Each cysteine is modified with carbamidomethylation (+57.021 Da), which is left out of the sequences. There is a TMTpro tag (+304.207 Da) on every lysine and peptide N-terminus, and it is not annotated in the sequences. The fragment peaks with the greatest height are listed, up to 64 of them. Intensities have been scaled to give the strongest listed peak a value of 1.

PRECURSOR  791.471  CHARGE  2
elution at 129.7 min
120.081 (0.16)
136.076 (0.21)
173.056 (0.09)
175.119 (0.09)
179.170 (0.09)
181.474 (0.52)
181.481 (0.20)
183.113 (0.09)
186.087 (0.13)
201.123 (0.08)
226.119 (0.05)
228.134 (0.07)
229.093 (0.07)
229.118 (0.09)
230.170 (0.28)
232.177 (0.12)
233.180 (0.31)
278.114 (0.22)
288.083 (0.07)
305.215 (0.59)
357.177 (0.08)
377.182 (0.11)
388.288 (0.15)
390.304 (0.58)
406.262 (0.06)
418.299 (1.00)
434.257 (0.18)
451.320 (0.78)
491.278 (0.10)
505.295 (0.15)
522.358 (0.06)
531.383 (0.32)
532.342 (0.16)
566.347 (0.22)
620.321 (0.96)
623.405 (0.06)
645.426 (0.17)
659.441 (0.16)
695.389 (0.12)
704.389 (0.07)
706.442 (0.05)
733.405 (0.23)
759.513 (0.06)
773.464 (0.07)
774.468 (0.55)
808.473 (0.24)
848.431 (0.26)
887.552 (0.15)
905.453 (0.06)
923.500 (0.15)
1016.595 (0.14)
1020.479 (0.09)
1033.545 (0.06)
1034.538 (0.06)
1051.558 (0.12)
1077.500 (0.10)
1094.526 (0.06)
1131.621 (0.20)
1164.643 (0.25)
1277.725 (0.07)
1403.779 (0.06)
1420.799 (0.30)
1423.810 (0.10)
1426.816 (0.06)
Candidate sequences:
1) ILQDLEDK: 0.99
Modified residues: only the fixed ones | Formula: C58[13C]14H122N12[15N]4O22 | Monoisotopic mass: 1580.9271 Da | Explained intensity: 47% | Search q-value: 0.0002 | Protein match: Pleckstrin homology domain-containing family A member 7 (Plekha7, Q3UIL6) | Position in protein: 701-708 | Taxon: Mus musculus | Precursor neutral mass: 1580.927 Da | Order not shown by the fragments: none
Explained peaks:
| m/z | ion |
|---|---|
| 418.299 | b1 |
| 451.320 | y1 |
| 305.215 | whole tag |
| 390.304 | a1 |
| 774.468 | b4 |
| 531.383 | b2 |
| 1164.643 | y7 |
| 808.473 | y4 |
| 566.347 | y2 |
| 1131.621 | b7 |
| 659.441 | b3 |
| 923.500 | y5 |
| 887.552 | b5 |
| 1016.595 | b6 |
| 695.389 | y3 |
| 1051.558 | y6 |
| 229.118 | int. DL |
| 201.123 | int. DL-CO |
| 357.177 | int. LQD |
| 1034.538 | y6-NH3 |
| 1033.545 | y6-H2O |

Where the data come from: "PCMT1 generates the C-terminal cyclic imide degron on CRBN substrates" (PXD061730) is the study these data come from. The study's record names Homo sapiens and Mus musculus. The sample was digested using trypsin. Instrument used: Orbitrap Eclipse. Fragmentation used: HCD.